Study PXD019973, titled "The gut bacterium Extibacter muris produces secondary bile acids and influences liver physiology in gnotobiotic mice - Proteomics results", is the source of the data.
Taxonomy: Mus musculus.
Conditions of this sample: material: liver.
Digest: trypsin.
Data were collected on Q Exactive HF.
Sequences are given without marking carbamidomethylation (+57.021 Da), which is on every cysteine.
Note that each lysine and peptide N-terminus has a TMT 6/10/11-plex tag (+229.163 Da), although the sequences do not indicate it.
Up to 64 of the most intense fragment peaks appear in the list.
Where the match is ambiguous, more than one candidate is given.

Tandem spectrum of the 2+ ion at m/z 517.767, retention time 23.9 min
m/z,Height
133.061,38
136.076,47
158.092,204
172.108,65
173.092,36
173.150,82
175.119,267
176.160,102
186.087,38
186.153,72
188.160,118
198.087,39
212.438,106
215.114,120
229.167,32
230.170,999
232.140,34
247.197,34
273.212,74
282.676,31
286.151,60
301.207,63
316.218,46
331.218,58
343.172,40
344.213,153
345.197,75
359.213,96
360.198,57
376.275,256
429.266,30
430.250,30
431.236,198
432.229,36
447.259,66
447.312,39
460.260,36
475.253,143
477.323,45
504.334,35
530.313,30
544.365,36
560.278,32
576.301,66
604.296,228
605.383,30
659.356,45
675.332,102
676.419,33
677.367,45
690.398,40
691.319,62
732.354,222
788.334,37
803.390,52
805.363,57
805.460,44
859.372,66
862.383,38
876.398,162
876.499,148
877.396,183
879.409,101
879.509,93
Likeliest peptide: NMEAGAGR [secure, 99%]
Modifications: only the fixed ones; Chemical formula: C38[13C]4H72N13[15N]O14S; Monoisotopic mass: 1033.5178 Da; Intensity explained: 53%; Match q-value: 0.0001; From protein: Triokinase/FMN cyclase (Tkfc, Q8VC30); Protein positions: 536-543; Taxon: Mus musculus; Neutral mass: 1033.519 Da; Order taken from the database: none
Annotation: y1-NH3+ (158.09), y1+ (175.12), int GAG (186.09), y2-NH3+ (215.11), whole tag (230.17), y2+ (232.14), y3-NH3+ (286.15), a1+ (316.22), y4-NH3+ (343.17), b1+ (344.21), y4+ (360.20), y5+ (431.24), a2+ (447.26), b2+ (475.25), y6+ (560.28), a3+ (576.30), b3+ (604.30), b4+ (675.33), y7+ (691.32), b5+ (732.35), b6+ (803.39)